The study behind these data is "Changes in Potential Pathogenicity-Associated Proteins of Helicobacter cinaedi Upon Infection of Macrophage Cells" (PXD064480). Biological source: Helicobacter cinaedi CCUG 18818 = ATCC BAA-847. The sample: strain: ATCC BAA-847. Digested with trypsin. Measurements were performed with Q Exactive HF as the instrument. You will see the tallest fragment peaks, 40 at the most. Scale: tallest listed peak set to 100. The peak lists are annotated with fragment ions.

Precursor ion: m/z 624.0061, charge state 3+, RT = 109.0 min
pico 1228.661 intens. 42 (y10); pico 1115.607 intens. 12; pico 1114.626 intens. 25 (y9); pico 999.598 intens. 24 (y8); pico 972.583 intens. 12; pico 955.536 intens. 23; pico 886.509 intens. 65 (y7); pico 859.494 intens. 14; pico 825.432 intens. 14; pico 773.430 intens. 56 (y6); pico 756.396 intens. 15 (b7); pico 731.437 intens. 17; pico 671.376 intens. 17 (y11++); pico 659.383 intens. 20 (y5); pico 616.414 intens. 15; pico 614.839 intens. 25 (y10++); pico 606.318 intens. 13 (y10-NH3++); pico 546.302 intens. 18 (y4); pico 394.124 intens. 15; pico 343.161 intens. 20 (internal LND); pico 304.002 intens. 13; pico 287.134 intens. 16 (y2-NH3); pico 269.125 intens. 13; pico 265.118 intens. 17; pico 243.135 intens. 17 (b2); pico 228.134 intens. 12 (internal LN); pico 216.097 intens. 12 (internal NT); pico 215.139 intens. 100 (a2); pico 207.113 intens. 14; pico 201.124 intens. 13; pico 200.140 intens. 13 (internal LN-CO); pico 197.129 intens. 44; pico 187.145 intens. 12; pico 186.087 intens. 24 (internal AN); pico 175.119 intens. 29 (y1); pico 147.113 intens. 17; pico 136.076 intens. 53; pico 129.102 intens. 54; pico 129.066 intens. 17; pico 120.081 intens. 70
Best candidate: EIANTLNDILNLNKER
Reliability: confident, 99%
Also possible: -
Modifications: none
Molecular formula: C79H136N24O28
Calculated mass: 1868.9956 Da
Precursor mass error: +0.5 ppm
Explained intensity: 55%
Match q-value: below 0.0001
Taxon: Helicobacter cinaedi